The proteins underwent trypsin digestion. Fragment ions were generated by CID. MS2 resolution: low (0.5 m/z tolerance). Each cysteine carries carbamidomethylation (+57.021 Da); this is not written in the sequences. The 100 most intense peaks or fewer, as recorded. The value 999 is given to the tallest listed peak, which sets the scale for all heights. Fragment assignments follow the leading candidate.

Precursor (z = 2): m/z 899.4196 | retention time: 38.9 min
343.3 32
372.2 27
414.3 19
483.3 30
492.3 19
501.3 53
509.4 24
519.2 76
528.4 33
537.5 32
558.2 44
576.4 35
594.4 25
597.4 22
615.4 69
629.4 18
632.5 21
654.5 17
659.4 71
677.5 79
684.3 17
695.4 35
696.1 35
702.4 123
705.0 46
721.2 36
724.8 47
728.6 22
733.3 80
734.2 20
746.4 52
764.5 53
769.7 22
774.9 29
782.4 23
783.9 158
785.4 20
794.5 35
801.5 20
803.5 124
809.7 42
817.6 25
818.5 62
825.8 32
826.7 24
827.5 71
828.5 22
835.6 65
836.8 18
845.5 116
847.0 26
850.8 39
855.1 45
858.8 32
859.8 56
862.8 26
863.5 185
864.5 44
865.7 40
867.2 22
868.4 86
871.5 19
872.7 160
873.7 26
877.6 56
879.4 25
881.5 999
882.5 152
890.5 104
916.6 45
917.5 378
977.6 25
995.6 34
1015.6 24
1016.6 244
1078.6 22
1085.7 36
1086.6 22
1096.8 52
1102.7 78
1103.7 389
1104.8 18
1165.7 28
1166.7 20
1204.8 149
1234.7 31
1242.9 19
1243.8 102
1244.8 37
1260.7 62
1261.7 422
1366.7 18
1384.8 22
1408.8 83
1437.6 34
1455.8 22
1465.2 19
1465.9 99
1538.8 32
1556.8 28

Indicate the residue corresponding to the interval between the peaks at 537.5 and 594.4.
The difference is 56.9, which corresponds to glycine (G), residue mass 57.0.

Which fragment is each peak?
343.3 is y3, 414.3 is y4, 528.4 is y5, 615.4 is y6, 702.4 is y7, 803.5 is y8, 917.5 is y9, 1016.6 is y10, 1103.7 is y11, 1204.8 is y12, 1261.7 is y13, 1408.8 is y14, 1465.9 is y15, 783.9 is y16^2+, 827.5 is y17^2+, 537.5 is b6, 594.4 is b7, 695.4 is b8, 782.4 is b9, 881.5 is b10, 995.6 is b11, 1384.8 is b15, 1455.8 is b16, 1556.8 is b17, 597.4 is y6-H2O, 1085.7 is y11-H2O, 1243.8 is y13-H2O, 372.2 is b5-H2O, 576.4 is b7-H2O, 764.5 is b9-H2O, 863.5 is b10-H2O, 1078.6 is b12-H2O, 1165.7 is b13-H2O, 1366.7 is b15-H2O, 1538.8 is b17-H2O, 890.5 is precursor-H2O^2+, 864.5 is b10-H2O 13C, 882.5 is b10 13C, 1104.8 is y11 13C, 1244.8 is y13-H2O 13C

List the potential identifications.
1. SGSTGFGTSVNTSSNATSK[Label:13C(6)15N(2)] (very high)

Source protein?
Cell division protein FtsZ (ftsZ, P0A031), residues 326 to 344 (other genes whose proteins hold it: 2).

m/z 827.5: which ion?
Peak m/z 827.5 -> y17^2+: the last 17 residues (STGFGTSVNTSSNATSK), charge 2+.

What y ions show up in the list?
y3, y4, y5, y6, y7, y8, y9, y10, y11, y12, y13, y14, y15, y16 and y17.

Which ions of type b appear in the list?
b6, b7, b8, b9, b10, b11, b15, b16 and b17.